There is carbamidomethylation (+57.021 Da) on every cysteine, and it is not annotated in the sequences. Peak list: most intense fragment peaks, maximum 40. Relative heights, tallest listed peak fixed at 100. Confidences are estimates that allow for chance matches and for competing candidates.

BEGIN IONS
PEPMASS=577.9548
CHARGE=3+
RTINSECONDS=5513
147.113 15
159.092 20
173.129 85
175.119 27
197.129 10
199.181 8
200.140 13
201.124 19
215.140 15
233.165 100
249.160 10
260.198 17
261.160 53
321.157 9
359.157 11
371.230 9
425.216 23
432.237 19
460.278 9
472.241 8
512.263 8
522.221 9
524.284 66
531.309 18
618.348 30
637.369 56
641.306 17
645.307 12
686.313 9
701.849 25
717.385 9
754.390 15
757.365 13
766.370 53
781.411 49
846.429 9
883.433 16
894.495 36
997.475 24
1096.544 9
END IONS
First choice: SIELGRDDEWVWAR
How sure: almost certain
Modifications: none
Chemical formula: C77H114N22O24
Monoisotopic mass: 1730.8376 Da
Backbone bonds with an ion: 8 of 13
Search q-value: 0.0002
Source protein: Tetratricopeptide repeat protein (HMPREF0397_0477, D5RB92)
Position in protein: 670-683
Organism: Fusobacterium nucleatum
Observed mass: 1730.843 Da
Order not shown by the fragments: S1-I2, G5-D8, W12-A13
Ion assignments: imm W 159.09 | a2 173.13 | y1 175.12 | b2 201.12 | y3 432.24 | y4 531.31 | y10(2+) 645.31 | y11(2+) 701.85 | y5 717.39 | y12-H2O(2+) 757.37 | y12(2+) 766.37 | y6 846.43
Probable co-eluting peptide: FGVHAELENVIVSYR/3 at m/z 578.31, with y3 425.22 | b5 512.26 | y4 524.28 | y5 637.37 | b6 641.31 | b7 754.39 | b8 883.43 | b9 997.48 | b10 1096.54

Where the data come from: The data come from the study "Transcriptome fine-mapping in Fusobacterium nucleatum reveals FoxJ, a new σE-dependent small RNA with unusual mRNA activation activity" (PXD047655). The biological source of the sample is Fusobacterium nucleatum subsp. nucleatum ATCC 23726. Conditions of this sample: strain: ATCC 23726; material: cells; genome: NZ_CP028109.1. Protease used: trypsin. Acquisition: HCD on Orbitrap Fusion.